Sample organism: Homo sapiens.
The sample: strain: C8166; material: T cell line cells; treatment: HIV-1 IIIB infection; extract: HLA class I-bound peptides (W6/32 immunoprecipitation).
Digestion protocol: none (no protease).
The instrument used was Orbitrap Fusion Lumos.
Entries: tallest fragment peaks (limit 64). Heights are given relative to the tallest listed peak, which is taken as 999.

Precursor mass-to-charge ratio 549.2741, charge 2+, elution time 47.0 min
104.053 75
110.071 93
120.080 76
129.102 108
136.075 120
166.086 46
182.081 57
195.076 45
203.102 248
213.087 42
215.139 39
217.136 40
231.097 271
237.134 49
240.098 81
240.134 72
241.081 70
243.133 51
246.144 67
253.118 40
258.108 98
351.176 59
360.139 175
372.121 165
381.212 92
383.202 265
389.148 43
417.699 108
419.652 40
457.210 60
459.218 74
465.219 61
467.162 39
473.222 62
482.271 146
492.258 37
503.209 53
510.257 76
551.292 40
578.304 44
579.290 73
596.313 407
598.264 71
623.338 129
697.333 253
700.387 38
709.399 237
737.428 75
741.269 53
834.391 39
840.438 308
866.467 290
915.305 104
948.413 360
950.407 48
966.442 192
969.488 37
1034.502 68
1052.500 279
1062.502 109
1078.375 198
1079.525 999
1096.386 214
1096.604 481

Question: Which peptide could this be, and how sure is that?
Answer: QEMLNVHNL [99%]

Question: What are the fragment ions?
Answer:
mz,ion
104.053,immonium M
110.071,immonium H
240.098,b2-18
241.081,b2-17
246.144,y2
258.108,b2
351.176,int. NVH
372.121,b3-17
383.202,y3
389.148,b3
417.699,b7-18^2
465.219,int. NVHN
482.271,y4
579.290,y5-17
596.313,y5
598.264,b5-18
697.333,b6-18
709.399,y6
834.391,b7-18
840.438,y7
966.442,b8
969.488,y8
Further peaks fit a co-eluting peptide: TEEILEKSF (2+, m/z 548.28): y1 166.086, b2 231.097, y2 253.118, b3 360.139, y3 381.212, b4 473.222, y4 510.257, y5 623.338